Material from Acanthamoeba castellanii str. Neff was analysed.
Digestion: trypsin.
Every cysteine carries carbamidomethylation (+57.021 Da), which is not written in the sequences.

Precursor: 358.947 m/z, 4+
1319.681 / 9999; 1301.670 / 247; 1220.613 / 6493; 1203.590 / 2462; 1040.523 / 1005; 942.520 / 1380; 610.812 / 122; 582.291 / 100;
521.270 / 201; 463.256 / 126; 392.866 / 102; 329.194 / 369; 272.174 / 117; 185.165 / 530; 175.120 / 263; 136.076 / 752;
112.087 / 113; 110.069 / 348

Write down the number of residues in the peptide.
11 residues.

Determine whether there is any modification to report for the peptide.
None.

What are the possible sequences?
IVYDRETQRPR
Confidence in the match: 0.99
Alternatives: none

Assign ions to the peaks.
y10 1319.68
y9 1220.61
y9-NH3 1203.59
y7 942.52
y8-NH3 1040.52
Imm-Y 136.08
a2 185.17
y5^2 329.19
y1 175.12
y10-H2O 1301.67
y7-NH3^2 463.26
y9^2 610.81
y2 272.17
Imm-R-NH3 112.09

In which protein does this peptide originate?
RNA recognition motif domain containing protein (ACA1_073360, L8HEN3), residues 314 to 324.

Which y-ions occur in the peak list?
y1, y2, y5, y7, y9 and y10.

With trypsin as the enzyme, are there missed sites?
The sequence shows 1: after R5.